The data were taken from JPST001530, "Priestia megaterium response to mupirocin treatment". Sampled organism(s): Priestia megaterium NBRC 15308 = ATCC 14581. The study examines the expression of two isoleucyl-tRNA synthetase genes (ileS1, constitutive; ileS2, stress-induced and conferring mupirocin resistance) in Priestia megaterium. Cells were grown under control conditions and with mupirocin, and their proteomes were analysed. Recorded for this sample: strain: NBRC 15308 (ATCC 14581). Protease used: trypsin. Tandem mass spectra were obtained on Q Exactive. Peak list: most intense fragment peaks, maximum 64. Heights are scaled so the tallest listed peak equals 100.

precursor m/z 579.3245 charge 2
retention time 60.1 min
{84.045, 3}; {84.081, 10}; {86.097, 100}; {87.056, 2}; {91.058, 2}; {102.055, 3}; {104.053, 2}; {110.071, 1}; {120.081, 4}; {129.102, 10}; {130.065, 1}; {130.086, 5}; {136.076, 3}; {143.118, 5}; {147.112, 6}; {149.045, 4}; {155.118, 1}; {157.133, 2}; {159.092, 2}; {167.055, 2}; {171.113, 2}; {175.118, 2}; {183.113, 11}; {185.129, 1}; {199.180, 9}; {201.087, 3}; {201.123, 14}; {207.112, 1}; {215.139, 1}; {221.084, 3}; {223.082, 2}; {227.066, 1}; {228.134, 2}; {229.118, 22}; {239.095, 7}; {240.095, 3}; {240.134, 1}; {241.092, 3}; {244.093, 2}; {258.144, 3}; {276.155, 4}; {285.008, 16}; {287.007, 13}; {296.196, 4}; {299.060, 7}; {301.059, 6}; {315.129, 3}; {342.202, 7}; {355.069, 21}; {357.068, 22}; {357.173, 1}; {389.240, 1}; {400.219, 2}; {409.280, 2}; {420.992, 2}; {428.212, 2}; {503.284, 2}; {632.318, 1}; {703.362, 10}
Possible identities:
1. IDLIAENIEK (near certain)
Chemical formula: C51H88N12O18 | Calculated mass: 1156.6340 Da | Share of listed intensity explained: 56% | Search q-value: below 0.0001 | Precursor neutral mass: 1156.634 Da | Residues whose order the peaks leave open: I1-D2
Interpreted peaks: 84.05 E-H2O immonium | 84.08 K-NH3 immonium | 86.10 L/I immonium | 87.06 N immonium | 102.06 E immonium | 129.10 y1-H2O | 130.09 y1-NH3 | 147.11 y1 | 157.13 internal IA-CO | 185.13 internal IA | 201.09 internal AE | 201.12 a2 | 228.13 internal NI | 229.12 b2 | 244.09 internal EN | 258.14 y2-H2O | 276.16 y2 | 315.13 internal AEN | 342.20 b3 | 389.24 y3 | 428.21 internal IAEN | 503.28 y4 | 632.32 y5 | 703.36 y6